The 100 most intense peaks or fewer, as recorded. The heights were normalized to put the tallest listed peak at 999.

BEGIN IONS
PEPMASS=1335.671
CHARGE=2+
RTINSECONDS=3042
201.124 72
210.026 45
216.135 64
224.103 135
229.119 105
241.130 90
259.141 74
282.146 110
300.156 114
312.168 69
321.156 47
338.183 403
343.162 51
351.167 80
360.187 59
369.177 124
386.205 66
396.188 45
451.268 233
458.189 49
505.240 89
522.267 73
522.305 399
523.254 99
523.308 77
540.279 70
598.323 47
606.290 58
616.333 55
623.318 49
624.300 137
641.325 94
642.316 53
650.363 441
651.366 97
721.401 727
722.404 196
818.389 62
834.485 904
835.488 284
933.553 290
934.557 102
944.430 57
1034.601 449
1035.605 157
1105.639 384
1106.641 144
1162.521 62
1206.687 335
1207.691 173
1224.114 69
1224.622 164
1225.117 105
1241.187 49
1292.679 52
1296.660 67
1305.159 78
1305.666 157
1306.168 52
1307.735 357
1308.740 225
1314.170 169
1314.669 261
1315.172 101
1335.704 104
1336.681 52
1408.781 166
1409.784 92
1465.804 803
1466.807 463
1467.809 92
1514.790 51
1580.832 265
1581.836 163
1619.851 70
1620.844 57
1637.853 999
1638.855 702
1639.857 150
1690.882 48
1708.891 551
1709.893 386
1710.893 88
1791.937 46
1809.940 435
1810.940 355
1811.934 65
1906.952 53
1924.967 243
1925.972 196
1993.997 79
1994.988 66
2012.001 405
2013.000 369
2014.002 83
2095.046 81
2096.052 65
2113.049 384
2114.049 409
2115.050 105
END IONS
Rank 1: EVASK(+43.01)TSDTAGDGTTTATVLAQAIYR
Assignment confidence: probable
Calculated monoisotopic mass: 2669.3144 Da | Bond coverage: 22 of 25 | Protein match: Chaperonin GroEL (groEL, A0A0S4KTZ1) | Location: 75-100
Fragment ions:
a2: 201.124
b2: 229.119
SK(+43.01)-H2O internal: 241.130
SK(+43.01) internal: 259.141
b3-H2O: 282.146
b3: 300.156
y2-NH3: 321.156
y2: 338.183
SK(+43.01)T internal: 360.187
b4-H2O: 369.177
y3: 451.268
y4: 522.305
y4 isotope: 523.308
b5-H2O: 540.279
b6-H2O: 641.325
b6-NH3: 642.316
y5: 650.363
y5 isotope: 651.366
y6: 721.401
y6 isotope: 722.404
y7: 834.485
y7 isotope: 835.488
y8: 933.553
y8 isotope: 934.557
b9-H2O: 944.430
y9: 1034.601
y9 isotope: 1035.605
y10: 1105.639
y10 isotope: 1106.641
y11: 1206.687
y11 isotope: 1207.691
y12: 1307.735
y12 isotope: 1308.740
y13: 1408.781
y13 isotope: 1409.784
y14: 1465.804
y14 isotope: 1466.807
y14 2nd isotope: 1467.809
y15: 1580.832
y15 isotope: 1581.836
y16-H2O: 1619.851
y16-H2O isotope: 1620.844
y16: 1637.853
y16 isotope: 1638.855
y16 2nd isotope: 1639.857
y17-H2O: 1690.882
y17: 1708.891
y17 isotope: 1709.893
y17 2nd isotope: 1710.893
y18-H2O: 1791.937
y18: 1809.940
y18 isotope: 1810.940
y18 2nd isotope: 1811.934
y19-H2O: 1906.952
y19: 1924.967
y19 isotope: 1925.972
y20-H2O: 1993.997
y20-H2O isotope: 1994.988
y20: 2012.001
y20 isotope: 2013.000
y20 2nd isotope: 2014.002
y21-H2O: 2095.046
y21-H2O isotope: 2096.052
y21: 2113.049
y21 isotope: 2114.049
y21 2nd isotope: 2115.050

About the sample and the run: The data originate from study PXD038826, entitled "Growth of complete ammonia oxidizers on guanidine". Biological source: Candidatus Nitrospira inopinata. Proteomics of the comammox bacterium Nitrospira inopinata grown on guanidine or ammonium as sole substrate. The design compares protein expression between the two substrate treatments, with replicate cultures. Enzyme used for proteolysis: trypsin. Mass spectrometer: Q Exactive HF. Fragmentation method: HCD.